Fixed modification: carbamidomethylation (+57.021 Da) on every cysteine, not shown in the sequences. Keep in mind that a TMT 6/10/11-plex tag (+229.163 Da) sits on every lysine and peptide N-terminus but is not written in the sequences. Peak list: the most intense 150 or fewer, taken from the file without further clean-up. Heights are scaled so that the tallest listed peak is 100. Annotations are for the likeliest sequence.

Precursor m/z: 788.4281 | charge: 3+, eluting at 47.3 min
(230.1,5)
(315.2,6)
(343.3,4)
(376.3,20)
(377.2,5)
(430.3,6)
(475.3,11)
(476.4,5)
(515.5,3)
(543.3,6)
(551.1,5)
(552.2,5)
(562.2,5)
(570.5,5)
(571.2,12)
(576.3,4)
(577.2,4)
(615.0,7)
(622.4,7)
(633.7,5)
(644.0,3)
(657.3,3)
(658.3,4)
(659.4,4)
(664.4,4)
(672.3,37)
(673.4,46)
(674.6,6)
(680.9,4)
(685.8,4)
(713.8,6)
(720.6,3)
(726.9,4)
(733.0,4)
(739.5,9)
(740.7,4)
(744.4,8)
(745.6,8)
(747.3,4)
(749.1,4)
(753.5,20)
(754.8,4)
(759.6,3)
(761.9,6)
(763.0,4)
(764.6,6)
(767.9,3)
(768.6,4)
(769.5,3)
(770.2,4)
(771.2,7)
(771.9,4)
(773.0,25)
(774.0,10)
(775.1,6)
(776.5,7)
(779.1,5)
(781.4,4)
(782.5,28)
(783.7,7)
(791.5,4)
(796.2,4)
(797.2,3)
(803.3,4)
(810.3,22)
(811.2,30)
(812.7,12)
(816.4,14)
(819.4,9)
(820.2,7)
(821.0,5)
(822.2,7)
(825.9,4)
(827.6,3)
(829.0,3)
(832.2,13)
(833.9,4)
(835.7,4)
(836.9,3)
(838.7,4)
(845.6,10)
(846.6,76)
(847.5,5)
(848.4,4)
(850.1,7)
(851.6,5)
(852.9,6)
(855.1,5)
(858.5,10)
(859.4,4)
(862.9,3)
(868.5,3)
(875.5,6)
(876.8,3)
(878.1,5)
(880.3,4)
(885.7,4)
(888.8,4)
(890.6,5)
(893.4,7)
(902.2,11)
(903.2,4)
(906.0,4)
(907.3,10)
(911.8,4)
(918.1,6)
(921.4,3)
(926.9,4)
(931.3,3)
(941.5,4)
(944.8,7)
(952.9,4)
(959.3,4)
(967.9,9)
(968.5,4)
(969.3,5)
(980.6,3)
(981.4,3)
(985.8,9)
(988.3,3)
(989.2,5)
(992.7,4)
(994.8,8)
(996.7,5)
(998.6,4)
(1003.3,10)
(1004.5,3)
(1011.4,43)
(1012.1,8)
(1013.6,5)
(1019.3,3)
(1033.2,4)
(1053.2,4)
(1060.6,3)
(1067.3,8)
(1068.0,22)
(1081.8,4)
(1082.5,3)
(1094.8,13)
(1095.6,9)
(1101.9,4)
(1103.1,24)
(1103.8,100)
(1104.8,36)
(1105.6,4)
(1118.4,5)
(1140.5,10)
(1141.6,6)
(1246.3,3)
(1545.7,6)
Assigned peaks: nothing assigned
Leading candidate: no reliable match
Measured neutral mass: 2362.262 Da

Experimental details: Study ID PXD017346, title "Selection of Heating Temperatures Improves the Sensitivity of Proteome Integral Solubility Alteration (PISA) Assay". The sample originates from Homo sapiens. Sample details: material: cell line lysate. The digestion used trypsin. The fragmentation method was CID, and the measurements were made on Orbitrap Fusion. MS2 resolution: low (0.5 m/z tolerance).